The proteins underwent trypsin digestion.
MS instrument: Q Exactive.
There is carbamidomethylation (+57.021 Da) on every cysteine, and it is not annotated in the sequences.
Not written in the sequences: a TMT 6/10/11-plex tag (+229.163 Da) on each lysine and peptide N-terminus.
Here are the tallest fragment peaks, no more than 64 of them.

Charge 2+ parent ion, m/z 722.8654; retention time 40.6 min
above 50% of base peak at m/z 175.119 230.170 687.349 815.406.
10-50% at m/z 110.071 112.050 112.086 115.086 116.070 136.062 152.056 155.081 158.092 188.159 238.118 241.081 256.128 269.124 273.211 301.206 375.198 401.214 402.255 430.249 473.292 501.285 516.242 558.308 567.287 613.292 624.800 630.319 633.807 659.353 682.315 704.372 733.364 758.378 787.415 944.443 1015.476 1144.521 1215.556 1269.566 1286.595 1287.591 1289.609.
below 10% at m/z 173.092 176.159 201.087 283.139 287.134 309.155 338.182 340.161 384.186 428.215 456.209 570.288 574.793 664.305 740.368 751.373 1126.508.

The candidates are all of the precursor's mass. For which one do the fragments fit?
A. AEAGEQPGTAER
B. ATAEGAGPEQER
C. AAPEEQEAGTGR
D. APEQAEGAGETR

Option A.

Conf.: confident
Interpreted peaks:
y1	175.12
b5	687.35
whole tag	230.17
b6	815.41
y6	630.32
b2	430.25
b1	301.21
a5	659.35
a1	273.21
y10	1015.48
b3	501.29
y7	758.38
b4	558.31
y6-NH3	613.29
y9	944.44
a6	787.42
y1-NH3	158.09
y11	1144.52
a2	402.26
immonium R-NH3	112.09
int PGT-H2O	238.12
int PG	155.08
a3	473.29
int PGT	256.13
y5-NH3	516.24
y3	375.20
y11-H2O	1126.51
int PGTAE	456.21
int EA	201.09
int TA	173.09
y7-H2O	740.37
y2-NH3	287.13
int QPG	283.14
int QPGT	384.19